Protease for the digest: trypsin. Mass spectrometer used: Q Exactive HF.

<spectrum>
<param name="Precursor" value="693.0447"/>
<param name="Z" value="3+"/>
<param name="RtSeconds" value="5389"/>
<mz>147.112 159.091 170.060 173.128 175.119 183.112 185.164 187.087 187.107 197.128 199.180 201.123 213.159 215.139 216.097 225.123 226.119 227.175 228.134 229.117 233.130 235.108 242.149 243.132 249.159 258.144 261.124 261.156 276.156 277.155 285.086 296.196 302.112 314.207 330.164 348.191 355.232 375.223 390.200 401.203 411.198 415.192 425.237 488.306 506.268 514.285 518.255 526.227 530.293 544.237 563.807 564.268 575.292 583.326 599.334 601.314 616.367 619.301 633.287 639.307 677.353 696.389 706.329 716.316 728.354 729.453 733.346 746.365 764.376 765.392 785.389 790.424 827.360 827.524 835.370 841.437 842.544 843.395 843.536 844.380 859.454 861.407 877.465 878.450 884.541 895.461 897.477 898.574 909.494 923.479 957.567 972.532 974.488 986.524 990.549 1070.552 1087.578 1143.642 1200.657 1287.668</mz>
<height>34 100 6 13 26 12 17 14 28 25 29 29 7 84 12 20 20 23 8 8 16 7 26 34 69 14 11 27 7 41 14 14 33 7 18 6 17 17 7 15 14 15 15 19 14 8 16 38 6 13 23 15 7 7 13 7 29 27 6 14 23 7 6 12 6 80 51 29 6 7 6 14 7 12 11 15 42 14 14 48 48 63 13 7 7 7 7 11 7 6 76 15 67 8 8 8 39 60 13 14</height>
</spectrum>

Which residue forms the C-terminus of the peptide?
Lysine [K].

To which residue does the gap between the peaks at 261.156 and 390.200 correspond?
A gap of 129.044 fits glutamate (E), residue mass 129.043.

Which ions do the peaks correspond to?
147.112 y1 +K | 261.156 y2 +N | 390.200 y3 +E | 518.255 y4 +Q | 619.301 y5 +T | 733.346 y6 +N | 861.407 y7 +Q | 974.488 y8 +L | 1087.578 y9 +L | 1200.657 y10 +I | 277.155 b2 +LY | 348.191 b3 +A | 564.268 b5 +SE | 677.353 b6 +I | 790.424 b7 +L | 877.465 b8 +S | 990.549 b9 +I | 187.087 y3-NH3^2 | 716.316 y6-NH3 | 843.395 y7-H2O | 844.380 y7-NH3 | 1070.552 y9-NH3 | 859.454 b8-H2O | 972.532 b9-H2O | 249.159 a2 | 296.196 int(ILS-H2O) | 314.207 int(ILS) | 330.164 int(SEI) | 355.232 int(LLQ) | 401.203 int(ASEI)

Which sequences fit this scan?
1) LYASEILSILLQNTQENK - firm

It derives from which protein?
Beta-catenin-like protein 1 (A0A7M7LM29), residues 294 to 311.